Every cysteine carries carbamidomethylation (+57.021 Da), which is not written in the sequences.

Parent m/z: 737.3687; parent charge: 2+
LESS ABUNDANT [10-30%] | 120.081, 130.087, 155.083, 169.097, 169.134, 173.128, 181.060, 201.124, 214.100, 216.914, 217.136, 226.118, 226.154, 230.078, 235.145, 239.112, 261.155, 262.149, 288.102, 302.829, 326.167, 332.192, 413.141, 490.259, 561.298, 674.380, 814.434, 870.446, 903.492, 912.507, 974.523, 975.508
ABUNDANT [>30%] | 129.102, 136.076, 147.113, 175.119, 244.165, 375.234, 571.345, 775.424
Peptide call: GVNDNAQTLADLSR (almost certain)
Modified residues: none | Monoisotopic mass: 1472.7219 Da | Precursor error: +0.6 ppm | Explained intensity: 34% | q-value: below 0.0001 | Organism: Proteus mirabilis
Fragment matches: a2 129.10; y1 175.12; y2 262.15; y3 375.23; y4 490.26; y5 561.30; y6 674.38; y7 775.42; y8 903.49; y9 974.52

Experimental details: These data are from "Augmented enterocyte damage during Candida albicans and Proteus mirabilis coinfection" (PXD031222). Species listed for the study: Candida albicans and Proteus mirabilis HI4320. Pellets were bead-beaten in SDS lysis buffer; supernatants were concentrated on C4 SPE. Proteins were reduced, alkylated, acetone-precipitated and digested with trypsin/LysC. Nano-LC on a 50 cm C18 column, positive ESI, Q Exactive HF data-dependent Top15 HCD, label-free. The sample: strain: HI4320; medium: KBM cell culture medium; treatment: none (unconditioned medium); time: 5 h. Digested with trypsin. The peptides were measured on Q Exactive HF.